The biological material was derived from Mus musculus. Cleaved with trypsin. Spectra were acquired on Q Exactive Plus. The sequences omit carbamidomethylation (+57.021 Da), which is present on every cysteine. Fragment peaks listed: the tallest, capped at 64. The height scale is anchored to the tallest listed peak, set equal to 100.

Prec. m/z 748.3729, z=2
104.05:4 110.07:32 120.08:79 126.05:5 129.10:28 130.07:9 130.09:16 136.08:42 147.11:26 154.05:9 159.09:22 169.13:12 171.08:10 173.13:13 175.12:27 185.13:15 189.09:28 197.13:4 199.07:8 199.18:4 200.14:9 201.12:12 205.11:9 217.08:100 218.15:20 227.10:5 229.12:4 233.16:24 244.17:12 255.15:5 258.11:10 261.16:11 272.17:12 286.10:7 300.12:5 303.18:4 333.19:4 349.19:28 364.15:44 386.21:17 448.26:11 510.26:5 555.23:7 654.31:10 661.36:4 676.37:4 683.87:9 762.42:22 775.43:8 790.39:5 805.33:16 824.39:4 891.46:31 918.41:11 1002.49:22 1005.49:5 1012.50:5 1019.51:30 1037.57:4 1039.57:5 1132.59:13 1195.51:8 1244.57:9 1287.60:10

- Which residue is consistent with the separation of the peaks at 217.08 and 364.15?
  The spacing comes out at 147.07. That corresponds to phenylalanine (F), residue mass 147.07.

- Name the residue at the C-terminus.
  That is lysine (K).

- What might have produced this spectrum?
  SEFLQESNLVMAK
Assignment confidence: good, 90%

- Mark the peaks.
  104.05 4 Imm-M
110.07 32 unknown
120.08 79 Imm-F
126.05 5 unknown
129.10 28 y1-H2O
130.07 9 unknown
130.09 16 y1-NH3
136.08 42 unknown
147.11 26 y1
154.05 9 unknown
159.09 22 unknown
169.13 12 unknown
171.08 10 unknown
173.13 13 unknown
175.12 27 unknown
185.13 15 unknown
189.09 28 a2
197.13 4 unknown
199.07 8 b2-H2O
199.18 4 unknown
200.14 9 y2-H2O
201.12 12 y2-NH3
205.11 9 unknown
217.08 100 b2
218.15 20 y2
227.10 5 unknown
229.12 4 unknown
233.16 24 int. FL-CO
244.17 12 unknown
255.15 5 unknown
258.11 10 int. QE
261.16 11 int. FL
272.17 12 unknown
286.10 7 unknown
300.12 5 unknown
303.18 4 unknown
333.19 4 unknown
349.19 28 y3
364.15 44 b3
386.21 17 unknown
448.26 11 y4
510.26 5 y9++
555.23 7 unknown
654.31 10 unknown
661.36 4 unknown
676.37 4 unknown
683.87 9 unknown
762.42 22 y7
775.43 8 unknown
790.39 5 unknown
805.33 16 unknown
824.39 4 unknown
891.46 31 y8
918.41 11 unknown
1002.49 22 y9-NH3
1005.49 5 unknown
1012.50 5 unknown
1019.51 30 y9
1037.57 4 unknown
1039.57 5 unknown
1132.59 13 y10
1195.51 8 unknown
1244.57 9 unknown
1287.60 10 unknown

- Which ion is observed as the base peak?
  The peak at m/z 217.08 belongs to b2, i.e. the first 2 residues (SE), charge 1+.

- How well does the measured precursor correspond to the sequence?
  theoretical_mz=748.3767; error=-5.1 ppm.